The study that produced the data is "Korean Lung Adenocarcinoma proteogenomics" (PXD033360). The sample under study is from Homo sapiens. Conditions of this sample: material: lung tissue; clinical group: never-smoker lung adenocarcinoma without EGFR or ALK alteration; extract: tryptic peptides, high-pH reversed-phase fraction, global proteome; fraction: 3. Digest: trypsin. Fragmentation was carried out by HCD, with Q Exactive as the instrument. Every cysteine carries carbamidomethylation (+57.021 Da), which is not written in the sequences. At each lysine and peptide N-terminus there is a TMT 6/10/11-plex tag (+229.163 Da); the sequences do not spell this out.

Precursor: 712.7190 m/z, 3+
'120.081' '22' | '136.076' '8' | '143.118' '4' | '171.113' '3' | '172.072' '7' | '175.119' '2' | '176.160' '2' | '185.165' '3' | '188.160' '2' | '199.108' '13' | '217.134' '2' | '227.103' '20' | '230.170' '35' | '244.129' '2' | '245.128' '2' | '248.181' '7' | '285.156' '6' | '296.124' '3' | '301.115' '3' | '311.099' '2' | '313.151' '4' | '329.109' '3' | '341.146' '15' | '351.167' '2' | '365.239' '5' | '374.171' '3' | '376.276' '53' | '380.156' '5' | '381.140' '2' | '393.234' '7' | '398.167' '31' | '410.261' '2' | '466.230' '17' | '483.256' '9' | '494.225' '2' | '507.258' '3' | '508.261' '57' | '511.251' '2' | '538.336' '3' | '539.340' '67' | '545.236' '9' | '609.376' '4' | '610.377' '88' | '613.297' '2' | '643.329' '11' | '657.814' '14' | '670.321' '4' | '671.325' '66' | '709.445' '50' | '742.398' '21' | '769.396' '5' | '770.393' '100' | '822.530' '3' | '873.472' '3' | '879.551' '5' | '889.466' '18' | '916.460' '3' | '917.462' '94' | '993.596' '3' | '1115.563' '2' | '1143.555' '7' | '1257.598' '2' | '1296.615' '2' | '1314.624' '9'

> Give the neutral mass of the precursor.
That works out to 2135.135 Da: (m/z − 1.00728) × 3.

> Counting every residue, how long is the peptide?
14 amino acid residues.

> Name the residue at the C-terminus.
Lysine, K.

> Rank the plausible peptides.
YDYVFPENGLVAYK (99%)

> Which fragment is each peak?
376.276: y1
539.340: y2
610.377: y3
709.445: y4
822.530: y5
879.551: y6
993.596: y7
393.234: b1
508.261: b2
671.325: b3
770.393: b4
917.462: b5
1143.555: b7
1257.598: b8
1314.624: b9
1296.615: b9-H2O
365.239: a1
643.329: a3
742.398: a4
889.466: a5
1115.563: a7
143.118: int GL-CO
171.113: int GL
172.072: int NG
199.108: int PE-CO
217.134: int FP-CO
227.103: int PE
245.128: int FP
285.156: int NGL
301.115: int ENG
341.146: int PEN
374.171: int FPE
398.167: int PENG
507.258: int YVFP
511.251: int PENGL
120.081: imm F
136.076: imm Y
230.170: whole tag

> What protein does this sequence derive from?
Phosphomannomutase 2 (PMM2, O15305), residues 64 to 77.

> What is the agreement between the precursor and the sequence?
Against the calculated m/z of 712.7188, the error is +0.3 ppm.